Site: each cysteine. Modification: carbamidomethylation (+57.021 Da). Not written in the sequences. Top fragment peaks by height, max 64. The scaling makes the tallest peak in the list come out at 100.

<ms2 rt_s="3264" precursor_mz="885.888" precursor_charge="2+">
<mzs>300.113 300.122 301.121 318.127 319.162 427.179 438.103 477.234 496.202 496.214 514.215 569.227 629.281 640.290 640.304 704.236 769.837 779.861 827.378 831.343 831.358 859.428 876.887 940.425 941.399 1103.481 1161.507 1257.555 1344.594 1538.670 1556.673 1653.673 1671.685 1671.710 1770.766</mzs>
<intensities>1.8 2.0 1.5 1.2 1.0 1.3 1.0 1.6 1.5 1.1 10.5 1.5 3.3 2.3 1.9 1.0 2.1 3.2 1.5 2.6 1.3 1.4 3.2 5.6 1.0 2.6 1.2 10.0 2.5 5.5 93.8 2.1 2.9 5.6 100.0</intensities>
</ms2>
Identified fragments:
300.122 → int PDS
319.162 → y3
427.179 → b4
477.234 → y5
496.202 → b5-H2O
514.215 → b5
629.281 → y12 2+
640.290 → y6
769.837 → y15-H2O 2+
831.358 → b8
876.887 → parent-H2O 2+
940.425 → y9
1103.481 → y10
1257.555 → y12
1344.594 → y13
1538.670 → y15-H2O
1556.673 → y15
1653.673 → y16-H2O
1671.685 → y16
1770.766 → parent
Top hit: VDPDSPGYGGWYSADGK
Est. probability: 99%
Bonds covered: 9 of 16 | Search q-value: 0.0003 | Precursor neutral mass: 1769.761 Da | Residues the ladder does not order: P3-D4, P6-G7, G9-W11, S13-A14, D15-K17

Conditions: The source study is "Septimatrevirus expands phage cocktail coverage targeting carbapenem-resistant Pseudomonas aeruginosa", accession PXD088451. Protease for the digest: trypsin. Tandem mass spectra were obtained on timsTOF HT.